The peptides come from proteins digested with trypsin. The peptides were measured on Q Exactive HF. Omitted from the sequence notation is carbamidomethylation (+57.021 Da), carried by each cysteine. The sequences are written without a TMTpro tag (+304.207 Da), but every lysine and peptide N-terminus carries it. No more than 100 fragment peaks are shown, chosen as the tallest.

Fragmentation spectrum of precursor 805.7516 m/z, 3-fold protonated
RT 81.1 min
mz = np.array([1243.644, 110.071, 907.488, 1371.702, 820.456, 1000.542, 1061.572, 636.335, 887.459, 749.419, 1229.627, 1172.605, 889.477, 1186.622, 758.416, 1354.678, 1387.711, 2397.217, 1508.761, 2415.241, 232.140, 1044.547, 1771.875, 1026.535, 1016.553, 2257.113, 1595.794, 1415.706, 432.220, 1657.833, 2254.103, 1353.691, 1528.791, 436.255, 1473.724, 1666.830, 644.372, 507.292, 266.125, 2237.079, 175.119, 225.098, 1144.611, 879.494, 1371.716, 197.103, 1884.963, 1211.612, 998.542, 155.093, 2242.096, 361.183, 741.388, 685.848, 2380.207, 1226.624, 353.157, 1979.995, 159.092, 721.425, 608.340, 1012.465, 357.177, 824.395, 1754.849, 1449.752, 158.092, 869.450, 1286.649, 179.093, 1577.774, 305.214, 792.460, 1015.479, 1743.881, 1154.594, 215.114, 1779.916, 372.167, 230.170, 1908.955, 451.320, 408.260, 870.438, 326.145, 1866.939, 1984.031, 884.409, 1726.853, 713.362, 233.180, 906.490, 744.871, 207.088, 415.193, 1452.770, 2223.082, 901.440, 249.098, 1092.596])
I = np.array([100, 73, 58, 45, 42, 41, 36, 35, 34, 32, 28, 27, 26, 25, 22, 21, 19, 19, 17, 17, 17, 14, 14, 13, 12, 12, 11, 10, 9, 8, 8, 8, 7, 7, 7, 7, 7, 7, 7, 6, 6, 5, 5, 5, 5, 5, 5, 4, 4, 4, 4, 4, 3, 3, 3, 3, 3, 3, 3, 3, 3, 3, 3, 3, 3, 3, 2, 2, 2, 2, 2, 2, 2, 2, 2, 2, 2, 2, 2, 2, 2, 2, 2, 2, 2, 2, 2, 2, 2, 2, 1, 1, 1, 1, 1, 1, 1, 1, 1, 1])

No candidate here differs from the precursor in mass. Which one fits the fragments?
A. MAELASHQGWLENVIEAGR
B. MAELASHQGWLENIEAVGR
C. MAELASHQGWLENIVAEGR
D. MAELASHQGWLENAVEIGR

Candidate C: MAELASHQGWLENIVAEGR.

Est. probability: 0.99
Assignments:
* 110.071 = immonium H
* 158.092 = y1-NH3
* 159.092 = immonium W
* 175.119 = y1
* 197.103 = int(SH-CO)
* 207.088 = int(SH-H2O)
* 215.114 = y2-NH3
* 225.098 = int(SH)
* 232.140 = y2
* 266.125 = int(HQ)
* 305.214 = whole tag
* 353.157 = int(SHQ)
* 357.177 = int(LEN)
* 361.183 = y3
* 372.167 = int(QGW)
* 408.260 = a1
* 415.193 = y4-NH3
* 432.220 = y4
* 436.255 = b1
* 507.292 = b2
* 608.340 = a3
* 636.335 = b3
* 644.372 = y6
* 721.425 = a4
* 741.388 = y7-NH3
* 749.419 = b4
* 758.416 = y7
* 792.460 = a5
* 820.456 = b5
* 869.450 = y8-H2O
* 870.438 = y8-NH3
* 879.494 = a6
* 887.459 = y8
* 889.477 = b6-H2O
* 907.488 = b6
* 1000.542 = y9
* 1016.553 = a7
* 1026.535 = b7-H2O
* 1044.547 = b7
* 1144.611 = a8
* 1154.594 = b8-H2O
* 1172.605 = b8
* 1186.622 = y10
* 1211.612 = b9-H2O
* 1226.624 = y11-NH3
* 1229.627 = b9
* 1243.644 = y11
* 1353.691 = y12-H2O
* 1354.678 = y12-NH3
* 1371.702 = y12
* 1387.711 = a10
* 1415.706 = b10
* 1508.761 = y13
* 1528.791 = b11
* 1577.774 = y14-H2O
* 1595.794 = y14
* 1657.833 = b12
* 1666.830 = y15
* 1743.881 = a13
* 1754.849 = b13-NH3
* 1771.875 = b13
* 1779.916 = y16
* 1866.939 = b14-H2O
* 1884.963 = b14
* 1908.955 = y17
* 1979.995 = y18
* 1984.031 = b15
* 2415.241 = parent